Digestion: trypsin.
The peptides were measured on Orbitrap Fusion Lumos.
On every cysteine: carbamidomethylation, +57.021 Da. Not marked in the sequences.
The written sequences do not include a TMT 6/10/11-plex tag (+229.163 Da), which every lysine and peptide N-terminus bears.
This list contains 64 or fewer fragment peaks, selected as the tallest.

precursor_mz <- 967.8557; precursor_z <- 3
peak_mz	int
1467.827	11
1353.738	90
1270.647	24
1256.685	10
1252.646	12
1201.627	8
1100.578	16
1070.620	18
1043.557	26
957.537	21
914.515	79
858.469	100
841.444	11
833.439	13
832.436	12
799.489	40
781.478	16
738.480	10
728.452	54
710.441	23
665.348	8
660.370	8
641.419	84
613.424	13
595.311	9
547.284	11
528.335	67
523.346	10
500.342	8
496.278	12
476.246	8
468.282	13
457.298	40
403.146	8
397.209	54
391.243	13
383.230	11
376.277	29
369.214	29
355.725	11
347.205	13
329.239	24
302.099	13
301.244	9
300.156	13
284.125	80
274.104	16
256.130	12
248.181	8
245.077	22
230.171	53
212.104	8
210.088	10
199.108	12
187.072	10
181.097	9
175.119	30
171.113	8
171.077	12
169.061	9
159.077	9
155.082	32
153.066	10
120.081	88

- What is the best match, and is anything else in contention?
  VQALSADEGTSFLPGELVPTLAETAR (prob. 99%)

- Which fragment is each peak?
  120.08 = Imm-F | 155.08 = internal-PG | 159.08 = internal-SA | 171.11 = internal-PT-CO | 175.12 = y1 | 181.10 = internal-PT-H2O | 187.07 = internal-AD | 199.11 = internal-PT | 230.17 = whole tag | 245.08 = internal-DE | 274.10 = internal-SAD | 284.13 = internal-PGE | 300.16 = internal-GEL | 301.24 = a1 | 302.10 = internal-DEG | 329.24 = b1 | 347.21 = y3 | 383.23 = internal-PTLA | 397.21 = internal-LPGE | 403.15 = internal-SADE | 457.30 = b2 | 476.25 = y4 | 496.28 = internal-PGELV | 500.34 = a3 | 528.34 = b3 | 547.28 = y5 | 613.42 = a4 | 641.42 = b4 | 660.37 = y6 | 710.44 = b5-H2O | 728.45 = b5 | 781.48 = b6-H2O | 799.49 = b6 | 841.44 = y8-NH3 | 858.47 = y8 | 914.52 = b7 | 957.54 = y9 | 1043.56 = b8 | 1070.62 = y10 | 1100.58 = b9 | 1201.63 = b10 | 1256.69 = y12 | 1270.65 = b11-H2O | 1353.74 = y13

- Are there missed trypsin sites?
  None.

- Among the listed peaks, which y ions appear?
  y1, y3, y4, y5, y6, y8, y9, y10, y12 and y13.

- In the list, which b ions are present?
  b1, b2, b3, b4, b5, b6, b7, b8, b9 and b10.